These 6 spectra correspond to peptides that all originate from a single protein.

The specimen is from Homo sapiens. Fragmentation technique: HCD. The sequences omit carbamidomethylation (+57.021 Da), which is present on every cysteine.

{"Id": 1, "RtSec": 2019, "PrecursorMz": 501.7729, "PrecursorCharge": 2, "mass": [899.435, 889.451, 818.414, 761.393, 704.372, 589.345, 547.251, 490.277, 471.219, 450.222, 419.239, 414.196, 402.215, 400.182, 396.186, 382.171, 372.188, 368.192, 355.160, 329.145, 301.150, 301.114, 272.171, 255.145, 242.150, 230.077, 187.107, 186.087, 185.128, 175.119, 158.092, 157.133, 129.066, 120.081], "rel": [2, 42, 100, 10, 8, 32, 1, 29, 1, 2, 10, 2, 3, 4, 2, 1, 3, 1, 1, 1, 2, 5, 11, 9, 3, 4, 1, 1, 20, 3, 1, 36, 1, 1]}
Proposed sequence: LAGGDVAFPR
Match confidence: 99%
Other contenders: none close
Annotation:
ion	m/z
Imm-F	120.081
int AG	129.066
a2	157.133
y1-17	158.092
y1	175.119
b2	185.128
int AGG	186.087
int GGD	230.077
b3	242.150
y2-17	255.145
y2	272.171
int AGGD	301.114
int GGDV	329.145
b5-18	396.186
y3-17	402.215
b5	414.196
y3	419.239
y4	490.277
y5	589.345
y6	704.372
y7	761.393
y8	818.414
y9	889.451

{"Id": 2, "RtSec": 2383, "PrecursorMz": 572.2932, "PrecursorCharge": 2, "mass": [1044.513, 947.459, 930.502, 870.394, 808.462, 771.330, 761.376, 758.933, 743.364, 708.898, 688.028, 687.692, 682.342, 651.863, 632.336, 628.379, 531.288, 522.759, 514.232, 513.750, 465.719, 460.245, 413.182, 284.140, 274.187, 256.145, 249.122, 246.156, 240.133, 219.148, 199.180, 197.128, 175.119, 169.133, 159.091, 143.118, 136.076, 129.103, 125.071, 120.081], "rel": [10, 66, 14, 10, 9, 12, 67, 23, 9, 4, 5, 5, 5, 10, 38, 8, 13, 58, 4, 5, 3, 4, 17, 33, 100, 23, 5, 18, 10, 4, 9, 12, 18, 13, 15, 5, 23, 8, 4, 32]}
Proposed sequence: VPWETAADVR
Match confidence: 99%
Other contenders: none close
Annotation:
ion	m/z
Imm-W	159.091
a2	169.133
y1	175.119
b2	197.128
int PW-28	256.145
y2	274.187
int PW	284.140
int PWE	413.182
y8-17(2+)	465.719
y9-18(2+)	513.750
int PWET	514.232
y9(2+)	522.759
y5	531.288
y6	632.336
y7-18	743.364
y7	761.376
b8	870.394
y8	947.459
y9	1044.513

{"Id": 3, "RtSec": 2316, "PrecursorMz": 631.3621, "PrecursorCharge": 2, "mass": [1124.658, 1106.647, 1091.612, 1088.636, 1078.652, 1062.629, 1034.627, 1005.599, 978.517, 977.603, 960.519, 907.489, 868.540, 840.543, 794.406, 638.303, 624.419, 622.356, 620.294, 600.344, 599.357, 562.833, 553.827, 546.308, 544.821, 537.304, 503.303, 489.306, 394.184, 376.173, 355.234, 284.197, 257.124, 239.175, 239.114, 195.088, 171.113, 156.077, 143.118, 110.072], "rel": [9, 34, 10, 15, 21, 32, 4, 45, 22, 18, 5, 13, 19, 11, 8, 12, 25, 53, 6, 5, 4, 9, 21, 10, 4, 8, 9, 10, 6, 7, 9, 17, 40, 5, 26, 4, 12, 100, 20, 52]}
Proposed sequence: GLLALRPFHTH
Match confidence: 99%
Other contenders: none close
Annotation:
ion	m/z
Imm-H	110.072
a2	143.118
y1	156.077
b2	171.113
y2-18	239.114
y2	257.124
b3	284.197
b4	355.234
y3-18	376.173
y3	394.184
b9(2+)	503.303
y9-18(2+)	537.304
b10-18(2+)	544.821
y9(2+)	546.308
b10(2+)	553.827
y5-18	620.294
precursor-18(2+)	622.356
b6	624.419
y5	638.303
y6	794.406
a8	840.543
b8	868.540
y7	907.489
y8-18	960.519
a9	977.603
b9	1005.599
a10	1078.652
b10-18	1088.636
y9	1091.612
b10	1106.647

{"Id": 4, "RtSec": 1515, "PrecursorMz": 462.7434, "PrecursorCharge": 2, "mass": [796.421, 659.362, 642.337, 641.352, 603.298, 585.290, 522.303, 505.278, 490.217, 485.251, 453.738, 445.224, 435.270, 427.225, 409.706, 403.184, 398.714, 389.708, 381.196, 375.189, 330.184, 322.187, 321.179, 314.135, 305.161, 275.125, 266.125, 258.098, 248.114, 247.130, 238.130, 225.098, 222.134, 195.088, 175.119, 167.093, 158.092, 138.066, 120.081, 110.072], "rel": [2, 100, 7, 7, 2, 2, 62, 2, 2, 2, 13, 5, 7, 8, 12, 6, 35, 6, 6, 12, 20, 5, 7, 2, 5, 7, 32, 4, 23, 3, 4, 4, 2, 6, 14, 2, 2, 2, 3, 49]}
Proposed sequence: AGHHSLFR
Match confidence: 99%
Other contenders: none close
Annotation:
ion	m/z
Imm-H	110.072
Imm-F	120.081
y1-17	158.092
int GH-28	167.093
y1	175.119
int GH	195.088
int HS	225.098
a3	238.130
int HH-28	247.130
b3-18	248.114
b3	266.125
int HH	275.125
y2-17	305.161
y5-18(2+)	321.179
y2	322.187
y5(2+)	330.184
a4	375.189
y6-18(2+)	389.708
y6(2+)	398.714
b4	403.184
y7(2+)	427.225
y3	435.270
precursor-18(2+)	453.738
int HSLF	485.251
b5	490.217
y4-17	505.278
y4	522.303
b6-18	585.290
b6	603.298
y5-18	641.352
y5-17	642.337
y5	659.362
y6	796.421

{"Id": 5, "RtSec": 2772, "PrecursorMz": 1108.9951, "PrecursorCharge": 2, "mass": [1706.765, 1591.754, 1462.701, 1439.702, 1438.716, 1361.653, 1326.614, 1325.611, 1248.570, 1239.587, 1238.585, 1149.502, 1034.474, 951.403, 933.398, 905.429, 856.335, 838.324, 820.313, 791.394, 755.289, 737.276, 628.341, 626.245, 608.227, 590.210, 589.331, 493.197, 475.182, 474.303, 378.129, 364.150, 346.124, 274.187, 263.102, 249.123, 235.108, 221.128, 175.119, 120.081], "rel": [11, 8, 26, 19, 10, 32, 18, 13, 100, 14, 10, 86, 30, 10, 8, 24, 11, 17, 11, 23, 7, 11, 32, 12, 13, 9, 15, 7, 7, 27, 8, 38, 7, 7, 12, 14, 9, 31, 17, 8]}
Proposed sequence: TFDFDETIVDENSDDSIVR
Match confidence: 99%
Other contenders: none close
Annotation:
ion	m/z
Imm-F	120.081
y1	175.119
a2	221.128
int FD-28	235.108
b2	249.123
int FD	263.102
y2	274.187
int DET	346.124
b3	364.150
int DFD	378.129
y4	474.303
y5	589.331
b5	626.245
b6-18	737.276
b6	755.289
y7	791.394
b7-18	838.324
b7	856.335
y8	905.429
b8-18	951.403
y9	1034.474
y10	1149.502
y11	1248.570
y12	1361.653
y13	1462.701
y14	1591.754
y15	1706.765

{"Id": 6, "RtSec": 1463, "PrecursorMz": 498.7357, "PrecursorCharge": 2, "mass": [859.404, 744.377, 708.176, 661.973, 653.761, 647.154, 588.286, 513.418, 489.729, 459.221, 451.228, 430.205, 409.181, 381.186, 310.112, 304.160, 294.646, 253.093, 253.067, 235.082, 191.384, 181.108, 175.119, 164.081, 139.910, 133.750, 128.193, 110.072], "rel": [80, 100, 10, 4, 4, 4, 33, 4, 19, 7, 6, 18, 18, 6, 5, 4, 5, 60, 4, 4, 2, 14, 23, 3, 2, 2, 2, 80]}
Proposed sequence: HDGVHFER
Match confidence: 99%
Other contenders: none close
Annotation:
ion	m/z
Imm-H	110.072
y1	175.119
b2-18	235.082
b2	253.093
y4(2+)	294.646
y2	304.160
b3	310.112
a4	381.186
b4	409.181
y7(2+)	430.205
y3	451.228
precursor-18(2+)	489.729
y4	588.286
y6	744.377
y7	859.404

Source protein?
Phosphoethanolamine/phosphocholine phosphatase (PHOSPHO1, Q8TCT1).

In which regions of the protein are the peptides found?
TFDFDETIVDENSDDSIVR (30-48), AGHHSLFR (136-143), GLLALRPFHTH (156-166), HDGVHFER (190-197), LAGGDVAFPR (214-223), VPWETAADVR (248-257).

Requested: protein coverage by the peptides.
25% coverage, from 66 of 267 residues.